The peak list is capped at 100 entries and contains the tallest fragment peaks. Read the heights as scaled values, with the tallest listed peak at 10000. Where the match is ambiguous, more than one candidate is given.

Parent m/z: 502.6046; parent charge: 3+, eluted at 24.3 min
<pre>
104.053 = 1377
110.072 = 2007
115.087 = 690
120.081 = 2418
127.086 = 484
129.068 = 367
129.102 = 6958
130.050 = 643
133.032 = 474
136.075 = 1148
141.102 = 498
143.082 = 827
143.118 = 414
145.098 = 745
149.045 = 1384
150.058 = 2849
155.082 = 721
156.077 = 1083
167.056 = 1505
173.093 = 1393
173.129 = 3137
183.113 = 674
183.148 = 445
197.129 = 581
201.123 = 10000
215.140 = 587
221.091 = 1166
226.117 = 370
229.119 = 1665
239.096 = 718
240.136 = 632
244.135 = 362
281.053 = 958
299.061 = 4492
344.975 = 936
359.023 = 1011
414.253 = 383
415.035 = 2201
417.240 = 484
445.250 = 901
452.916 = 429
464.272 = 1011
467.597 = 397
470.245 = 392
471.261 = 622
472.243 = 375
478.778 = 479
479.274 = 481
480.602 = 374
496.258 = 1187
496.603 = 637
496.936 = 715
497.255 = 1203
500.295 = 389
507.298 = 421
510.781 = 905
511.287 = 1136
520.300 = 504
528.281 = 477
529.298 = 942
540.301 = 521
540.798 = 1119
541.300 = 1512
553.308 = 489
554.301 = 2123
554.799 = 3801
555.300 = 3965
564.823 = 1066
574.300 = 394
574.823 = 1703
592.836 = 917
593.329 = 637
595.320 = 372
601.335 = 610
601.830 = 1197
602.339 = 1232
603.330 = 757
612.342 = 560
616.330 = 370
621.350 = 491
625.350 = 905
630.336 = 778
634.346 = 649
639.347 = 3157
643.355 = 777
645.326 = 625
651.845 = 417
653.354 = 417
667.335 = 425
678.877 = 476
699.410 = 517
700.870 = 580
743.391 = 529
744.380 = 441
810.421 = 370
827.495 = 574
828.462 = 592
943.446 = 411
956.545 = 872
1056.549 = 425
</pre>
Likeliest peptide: DLEKTRAELKTAM [99%]
Modified residues: none | Intensity explained: 27% | From protein: Moesin (MSN, P26038) | Protein positions: 455-467 | Protein's organism: Homo sapiens | Neutral mass: 1504.792 Da
Ion assignments: 150.06 [y1], 221.09 [y2], 510.78 [y9++], 574.82 [y10++], 639.35 [y11++], 229.12 [b2], 743.39 [b6], 472.24 [b8++], 1056.55 [b9], 592.84 [b10++], 643.36 [b11++], 678.88 [b12++], 630.34 [y11-H2O++], 634.35 [b11-H2O++], 201.12 [a2], 496.60 [precursor-H2O+++], 496.94 [precursor-NH3+++], 104.05 [Imm-M], 511.29 [y9++ isotope]

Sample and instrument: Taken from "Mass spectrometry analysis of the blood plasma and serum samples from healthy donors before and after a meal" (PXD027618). The specimen is from Homo sapiens. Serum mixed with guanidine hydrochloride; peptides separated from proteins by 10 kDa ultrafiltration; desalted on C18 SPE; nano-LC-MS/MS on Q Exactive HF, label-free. The peptides under study were measured in the absence of a protease digestion step. Measured on Q Exactive HF.